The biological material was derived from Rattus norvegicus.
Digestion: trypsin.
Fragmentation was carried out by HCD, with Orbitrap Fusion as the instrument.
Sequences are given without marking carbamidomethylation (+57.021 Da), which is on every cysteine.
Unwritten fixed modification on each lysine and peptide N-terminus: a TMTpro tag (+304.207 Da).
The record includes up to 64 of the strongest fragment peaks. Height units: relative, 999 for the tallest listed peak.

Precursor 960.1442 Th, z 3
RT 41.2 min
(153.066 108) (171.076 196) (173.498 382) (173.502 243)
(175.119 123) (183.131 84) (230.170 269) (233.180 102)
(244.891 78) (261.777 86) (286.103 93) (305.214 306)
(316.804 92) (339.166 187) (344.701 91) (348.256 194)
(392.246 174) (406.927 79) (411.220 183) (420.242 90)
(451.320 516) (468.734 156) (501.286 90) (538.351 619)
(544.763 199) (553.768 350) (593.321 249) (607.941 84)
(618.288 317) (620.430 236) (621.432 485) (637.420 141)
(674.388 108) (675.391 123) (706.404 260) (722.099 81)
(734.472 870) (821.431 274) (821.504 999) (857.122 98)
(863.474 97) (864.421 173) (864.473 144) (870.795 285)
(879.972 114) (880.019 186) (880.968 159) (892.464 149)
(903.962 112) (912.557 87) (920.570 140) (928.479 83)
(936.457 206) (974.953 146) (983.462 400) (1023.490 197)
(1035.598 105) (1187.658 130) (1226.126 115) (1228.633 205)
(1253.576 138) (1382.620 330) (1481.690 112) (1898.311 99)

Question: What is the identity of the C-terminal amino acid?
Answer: Lysine (K)

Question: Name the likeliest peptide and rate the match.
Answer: SNSLDDSTEEVQSM[Oxidation]DVSPVSK (99%)

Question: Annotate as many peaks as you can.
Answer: y1 451.320 | y2 538.351 | y3 637.420 | y4 734.472 | y5 821.504 | y6 920.570 | y7 1035.598 | b1 392.246 | b3 593.321 | b4 706.404 | b5 821.431 | b6 936.457 | b7 1023.490 | b9 1253.576 | b10 1382.620 | b11 1481.690 | cleaved tag 305.214

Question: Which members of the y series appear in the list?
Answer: y1, y2, y3, y4, y5, y6 and y7.

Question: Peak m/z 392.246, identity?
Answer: m/z 392.246: b1, the first residue (S), charge 1+.

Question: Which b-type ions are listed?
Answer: b1, b3, b4, b5, b6, b7, b9, b10 and b11.